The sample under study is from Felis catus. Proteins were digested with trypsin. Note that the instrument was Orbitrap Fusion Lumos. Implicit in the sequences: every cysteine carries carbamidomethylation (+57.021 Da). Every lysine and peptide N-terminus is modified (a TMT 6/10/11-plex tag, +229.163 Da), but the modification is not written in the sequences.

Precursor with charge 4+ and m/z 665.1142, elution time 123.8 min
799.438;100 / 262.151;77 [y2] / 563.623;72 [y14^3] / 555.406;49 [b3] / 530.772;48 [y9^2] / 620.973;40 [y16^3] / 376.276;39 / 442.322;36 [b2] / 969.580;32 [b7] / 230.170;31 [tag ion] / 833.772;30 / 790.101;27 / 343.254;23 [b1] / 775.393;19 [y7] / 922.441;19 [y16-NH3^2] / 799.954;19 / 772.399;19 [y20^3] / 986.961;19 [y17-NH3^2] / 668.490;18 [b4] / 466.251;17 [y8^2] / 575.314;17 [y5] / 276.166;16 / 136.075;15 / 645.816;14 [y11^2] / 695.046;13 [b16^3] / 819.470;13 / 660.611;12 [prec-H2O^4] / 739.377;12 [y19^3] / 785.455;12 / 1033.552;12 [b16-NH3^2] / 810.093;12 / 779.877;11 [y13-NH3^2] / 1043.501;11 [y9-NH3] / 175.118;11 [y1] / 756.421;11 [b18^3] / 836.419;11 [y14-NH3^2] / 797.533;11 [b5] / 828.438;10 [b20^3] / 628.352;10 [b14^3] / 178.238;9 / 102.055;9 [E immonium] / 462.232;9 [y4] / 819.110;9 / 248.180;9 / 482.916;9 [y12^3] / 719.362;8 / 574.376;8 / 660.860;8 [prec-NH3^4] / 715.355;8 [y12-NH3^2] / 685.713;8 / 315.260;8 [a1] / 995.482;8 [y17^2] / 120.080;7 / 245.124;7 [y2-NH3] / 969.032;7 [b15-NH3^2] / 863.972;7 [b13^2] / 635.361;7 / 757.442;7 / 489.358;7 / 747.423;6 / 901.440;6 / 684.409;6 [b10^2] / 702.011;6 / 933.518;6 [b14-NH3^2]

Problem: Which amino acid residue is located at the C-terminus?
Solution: The residue is arginine (R).

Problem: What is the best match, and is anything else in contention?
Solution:
- LVIIEGDLERTEERAELAESR (near certain, 99%)

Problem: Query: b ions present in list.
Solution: b1, b2, b3, b4, b5, b7, b10, b13, b14, b16, b18 and b20.